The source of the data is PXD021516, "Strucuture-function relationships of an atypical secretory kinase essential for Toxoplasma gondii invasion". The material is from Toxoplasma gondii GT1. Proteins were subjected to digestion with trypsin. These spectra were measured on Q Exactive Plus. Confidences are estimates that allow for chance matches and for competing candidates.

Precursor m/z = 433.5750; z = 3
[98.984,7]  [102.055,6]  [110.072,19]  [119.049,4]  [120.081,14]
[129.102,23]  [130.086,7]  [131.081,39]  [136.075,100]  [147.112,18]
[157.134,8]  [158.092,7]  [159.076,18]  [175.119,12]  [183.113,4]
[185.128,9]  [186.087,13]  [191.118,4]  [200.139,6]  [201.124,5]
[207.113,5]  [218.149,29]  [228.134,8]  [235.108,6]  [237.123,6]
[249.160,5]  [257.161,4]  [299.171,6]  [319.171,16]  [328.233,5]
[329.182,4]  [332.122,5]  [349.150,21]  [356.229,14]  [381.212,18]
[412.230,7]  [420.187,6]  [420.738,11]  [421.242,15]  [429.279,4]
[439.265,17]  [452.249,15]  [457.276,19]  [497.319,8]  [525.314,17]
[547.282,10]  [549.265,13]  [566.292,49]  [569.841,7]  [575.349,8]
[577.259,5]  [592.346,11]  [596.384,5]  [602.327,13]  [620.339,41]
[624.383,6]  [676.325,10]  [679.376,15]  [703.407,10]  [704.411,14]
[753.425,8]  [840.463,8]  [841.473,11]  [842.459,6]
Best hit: KAGVTYINAYAK, very strong, 99%
Modified residues: none; Elemental formula: C60H95N15O17; Mass error: +0.1 ppm; Matched intensity: 60%; Bond coverage: 10 of 11; Source protein: Thioredoxin reductase (TGGT1_309730, S7W164); Position in protein: 270-281; Precursor neutral mass: 1297.703 Da; Stretches of unproven order: K1-A2
Labelled peaks:
[98.984,7][?]  [102.055,6][?]  [110.072,19][?]  [119.049,4][?]  [120.081,14][?]
[129.102,23][y(1)-H2O]  [130.086,7][y(1)-NH3]  [131.081,39][?]  [136.075,100][Imm-Y]  [147.112,18][y(1)]
[157.134,8][?]  [158.092,7][int. NA-CO]  [159.076,18][?]  [175.119,12][?]  [183.113,4][b(2)-NH3]
[185.128,9][?]  [186.087,13][int. NA]  [191.118,4][?]  [200.139,6][b(2)]  [201.124,5][y(2)-NH3]
[207.113,5][int. AY-CO]  [218.149,29][y(2)]  [228.134,8][int. IN]  [235.108,6][int. AY]  [237.123,6][?]
[249.160,5][?]  [257.161,4][b(3)]  [299.171,6][int. INA]  [319.171,16][?]  [328.233,5][a(4)]
[329.182,4][int. AGVT]  [332.122,5][?]  [349.150,21][int. NAY]  [356.229,14][b(4)]  [381.212,18][y(3)]
[412.230,7][?]  [420.187,6][int. NAYA]  [420.738,11][?]  [421.242,15][?]  [429.279,4][a(5)]
[439.265,17][b(5)-H2O]  [452.249,15][y(4)]  [457.276,19][b(5)]  [497.319,8][?]  [525.314,17][?]
[547.282,10][?]  [549.265,13][y(5)-NH3]  [566.292,49][y(5)]  [569.841,7][?]  [575.349,8][?]
[577.259,5][?]  [592.346,11][a(6)]  [596.384,5][?]  [602.327,13][b(6)-H2O]  [620.339,41][b(6)]
[624.383,6][?]  [676.325,10][?]  [679.376,15][y(6)]  [703.407,10][?]  [704.411,14][?]
[753.425,8][?]  [840.463,8][?]  [841.473,11][?]  [842.459,6][?]
Probable co-eluting peptide: RPGTLVEIDSGR (3+), giving y(1) 175.119, y(3) 319.171, b(4) 412.230, b(5) 525.314, y(5) 547.282, b(6) 624.383, y(6) 676.325, b(7) 753.425